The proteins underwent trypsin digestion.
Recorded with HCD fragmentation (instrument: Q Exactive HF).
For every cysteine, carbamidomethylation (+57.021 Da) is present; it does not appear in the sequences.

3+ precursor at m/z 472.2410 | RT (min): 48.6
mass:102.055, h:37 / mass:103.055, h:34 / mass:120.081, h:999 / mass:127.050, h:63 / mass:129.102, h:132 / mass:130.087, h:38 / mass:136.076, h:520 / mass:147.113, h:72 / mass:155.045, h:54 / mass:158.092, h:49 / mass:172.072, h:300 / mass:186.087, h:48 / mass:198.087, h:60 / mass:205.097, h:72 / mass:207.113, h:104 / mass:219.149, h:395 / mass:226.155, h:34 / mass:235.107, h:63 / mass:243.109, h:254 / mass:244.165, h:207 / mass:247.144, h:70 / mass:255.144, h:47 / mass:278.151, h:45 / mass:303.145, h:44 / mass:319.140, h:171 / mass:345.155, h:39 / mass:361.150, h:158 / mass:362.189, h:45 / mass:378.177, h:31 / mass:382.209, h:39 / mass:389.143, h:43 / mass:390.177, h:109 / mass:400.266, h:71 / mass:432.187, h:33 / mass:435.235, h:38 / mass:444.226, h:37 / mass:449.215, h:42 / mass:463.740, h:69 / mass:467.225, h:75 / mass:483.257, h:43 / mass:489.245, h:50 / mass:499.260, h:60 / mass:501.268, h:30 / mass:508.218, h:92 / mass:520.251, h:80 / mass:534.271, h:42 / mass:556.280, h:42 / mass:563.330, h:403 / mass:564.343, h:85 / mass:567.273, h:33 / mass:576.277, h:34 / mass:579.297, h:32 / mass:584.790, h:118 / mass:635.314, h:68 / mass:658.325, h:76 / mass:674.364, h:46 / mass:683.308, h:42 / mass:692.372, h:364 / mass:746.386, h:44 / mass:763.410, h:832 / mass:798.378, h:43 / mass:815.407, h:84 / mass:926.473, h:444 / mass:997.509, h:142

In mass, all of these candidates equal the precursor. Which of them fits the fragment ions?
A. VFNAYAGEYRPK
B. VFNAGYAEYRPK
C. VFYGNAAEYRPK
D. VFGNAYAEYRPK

D
Matched fragment ions of the b and y series: 8 for A, 13 for B, 11 for C and 16 for D.

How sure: confident
Ions assigned:
102.055: imm. E
120.081: imm. F
129.102: y1-H2O
130.087: y1-NH3
136.076: imm. Y
147.113: y1
158.092: int NA-CO
172.072: int GN
186.087: int NA
205.097: int FG
207.113: int AY-CO
219.149: a2
226.155: y2-H2O
235.107: int AY
243.109: int GNA
244.165: y2
247.144: b2
319.140: int FGN
382.209: y6(2+)
390.177: int FGNA
400.266: y3
449.215: int EYR
463.740: y7(2+)
489.245: b5
499.260: y8(2+)
520.251: int AEYR
556.280: y9(2+)
563.330: y4
576.277: y10-NH3(2+)
584.790: y10(2+)
658.325: y11(2+)
674.364: y5-H2O
692.372: y5
746.386: y6-NH3
763.410: y6
926.473: y7
997.509: y8